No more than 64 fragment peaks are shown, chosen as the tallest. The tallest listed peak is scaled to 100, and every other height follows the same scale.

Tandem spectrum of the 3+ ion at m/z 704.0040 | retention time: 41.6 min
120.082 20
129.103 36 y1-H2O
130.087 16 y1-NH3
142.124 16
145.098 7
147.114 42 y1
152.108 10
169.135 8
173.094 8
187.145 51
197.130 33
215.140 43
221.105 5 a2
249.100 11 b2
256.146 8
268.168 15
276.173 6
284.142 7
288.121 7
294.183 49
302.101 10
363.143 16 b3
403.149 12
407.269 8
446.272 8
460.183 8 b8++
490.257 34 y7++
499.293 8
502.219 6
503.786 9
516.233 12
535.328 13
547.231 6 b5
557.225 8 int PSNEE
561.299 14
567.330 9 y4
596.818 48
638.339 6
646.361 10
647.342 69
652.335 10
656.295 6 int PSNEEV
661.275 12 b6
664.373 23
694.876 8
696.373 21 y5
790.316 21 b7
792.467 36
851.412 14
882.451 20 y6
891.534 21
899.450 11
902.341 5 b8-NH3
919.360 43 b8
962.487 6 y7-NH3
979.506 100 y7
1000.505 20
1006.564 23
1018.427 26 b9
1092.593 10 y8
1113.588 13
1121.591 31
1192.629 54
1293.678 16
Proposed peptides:
1) [Gln->pyro-Glu]-QHNPSNEEVIPWETYRK - secure
Matched intensity: 37%
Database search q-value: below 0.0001
Protein match: Reticulocalbin-3 (LOC113508566, A0A7E5X2Q6)
Protein's organism: Trichoplusia ni
Neutral mass: 2108.990 Da
Order not fixed by the main ion series: Q1-H2, P4-S5, T14-R16

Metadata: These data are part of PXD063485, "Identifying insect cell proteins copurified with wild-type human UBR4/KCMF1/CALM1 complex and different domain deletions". The biological source of the sample is Trichoplusia ni. Sample details: strain: High Five cells; material: purified recombinant human UBR4/KCMF1/CALM1 complex with copurified insect proteins; extract: HisTrap affinity and size-exclusion purification. Protein cleavage by trypsin. Mass spectrometer: Orbitrap Exploris 480. Fragmentation method: HCD.